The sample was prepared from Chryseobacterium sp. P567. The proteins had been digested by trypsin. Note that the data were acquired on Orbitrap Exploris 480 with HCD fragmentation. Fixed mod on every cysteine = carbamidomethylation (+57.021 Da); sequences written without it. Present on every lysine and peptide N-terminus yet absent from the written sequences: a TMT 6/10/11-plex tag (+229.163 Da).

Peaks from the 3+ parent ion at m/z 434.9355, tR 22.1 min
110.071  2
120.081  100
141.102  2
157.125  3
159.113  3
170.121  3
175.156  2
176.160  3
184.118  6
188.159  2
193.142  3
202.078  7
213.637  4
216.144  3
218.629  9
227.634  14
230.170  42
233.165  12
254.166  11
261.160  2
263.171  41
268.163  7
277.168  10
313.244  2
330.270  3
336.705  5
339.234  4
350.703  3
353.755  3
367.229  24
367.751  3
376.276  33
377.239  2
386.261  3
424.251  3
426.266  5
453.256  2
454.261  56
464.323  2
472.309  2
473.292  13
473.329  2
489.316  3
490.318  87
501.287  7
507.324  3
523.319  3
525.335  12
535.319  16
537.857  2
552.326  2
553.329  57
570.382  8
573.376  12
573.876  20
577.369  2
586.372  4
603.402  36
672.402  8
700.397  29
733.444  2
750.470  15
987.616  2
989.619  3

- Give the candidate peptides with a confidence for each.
  HSVFLNK
Confidence: 0.99
Lower-ranked matches: none

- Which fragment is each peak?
  imm F	120.081
y2	490.318
b3	553.329
b2	454.261
intact tag	230.170
y3	603.402
y1	376.276
b4	700.397
b1	367.229
b3-H2O	535.319
y4	750.470
b2++	227.634
y2-NH3	473.292
a3	525.335
FL-CO internal	233.165
b3++	277.168
b2-H2O++	218.629
a4	672.402
b3-H2O++	268.163
b1++	184.118
a2	426.266
a1	339.234
y3-NH3	586.372
b4++	350.703
FL internal	261.160
y4-NH3	733.444
y2-H2O	472.309
imm H	110.071

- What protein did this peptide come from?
  Class I SAM-dependent methyltransferase (EG352_21875, A0AAD0Z082, Chryseobacterium indologenes), residues 54 to 60 (not unique: other genes encoding it, 5).

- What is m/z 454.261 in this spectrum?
  Peak at m/z 454.261, assigned b2: the first 2 residues (HS), charge 1+.